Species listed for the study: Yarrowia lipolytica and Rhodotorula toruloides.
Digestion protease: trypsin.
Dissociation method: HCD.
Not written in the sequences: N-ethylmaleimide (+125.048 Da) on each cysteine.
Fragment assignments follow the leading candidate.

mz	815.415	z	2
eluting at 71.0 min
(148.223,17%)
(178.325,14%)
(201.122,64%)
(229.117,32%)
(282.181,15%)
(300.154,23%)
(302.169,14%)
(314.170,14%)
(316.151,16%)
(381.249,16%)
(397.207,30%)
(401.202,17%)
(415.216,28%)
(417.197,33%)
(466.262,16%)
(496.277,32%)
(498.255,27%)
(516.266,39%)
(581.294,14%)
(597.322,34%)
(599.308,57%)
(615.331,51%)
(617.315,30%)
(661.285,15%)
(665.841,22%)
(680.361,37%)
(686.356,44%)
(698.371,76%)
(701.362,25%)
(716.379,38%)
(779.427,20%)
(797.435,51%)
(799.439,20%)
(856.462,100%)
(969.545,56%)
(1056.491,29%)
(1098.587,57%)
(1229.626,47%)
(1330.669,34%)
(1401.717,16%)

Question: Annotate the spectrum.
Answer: 686.356: y6, 799.439: y7 +L, 856.462: y8 +G, 969.545: y9 +L, 1098.587: y10 +E, 1229.626: y11 +M, 1330.669: y12 +T, 665.841: y12^2+, 1401.717: y13 +A, 701.362: y13^2+, 229.117: b2 +DL, 300.154: b3 +A, 401.202: b4 +T, 661.285: b6 +ME, 201.122: a2

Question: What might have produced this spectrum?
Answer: DLATMELGLSHSLSR
Chance of being right: 99%

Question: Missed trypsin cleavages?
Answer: No, none.